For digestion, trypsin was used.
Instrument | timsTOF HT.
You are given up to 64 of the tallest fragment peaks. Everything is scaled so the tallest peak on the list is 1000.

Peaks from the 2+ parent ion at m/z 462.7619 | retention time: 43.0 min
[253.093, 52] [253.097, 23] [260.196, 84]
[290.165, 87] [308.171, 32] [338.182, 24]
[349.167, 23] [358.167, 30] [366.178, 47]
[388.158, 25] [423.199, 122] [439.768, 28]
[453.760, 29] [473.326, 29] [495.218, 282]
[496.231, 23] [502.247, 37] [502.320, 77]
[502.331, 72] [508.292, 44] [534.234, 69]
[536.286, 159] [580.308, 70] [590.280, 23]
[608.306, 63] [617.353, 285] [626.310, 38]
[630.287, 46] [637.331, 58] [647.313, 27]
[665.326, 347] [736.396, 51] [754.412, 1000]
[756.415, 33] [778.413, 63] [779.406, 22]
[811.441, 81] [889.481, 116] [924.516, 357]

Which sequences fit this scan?
1. GIHDLELK (confidence 0.99)

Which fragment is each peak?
{"y2": 260.196, "y4": 502.320, "y5": 617.353, "y6": 754.412, "b3": 308.171, "b4": 423.199, "b5": 536.286, "b6": 665.326, "b7": 778.413, "y6-H2O": 736.396, "b3-H2O": 290.165, "b6-H2O": 647.313, "a5": 508.292, "a6": 637.331, "prec-H2O 2+": 453.760, "prec": 924.516, "internal HD": 253.093, "internal IHD": 366.178, "internal HDLE": 495.218}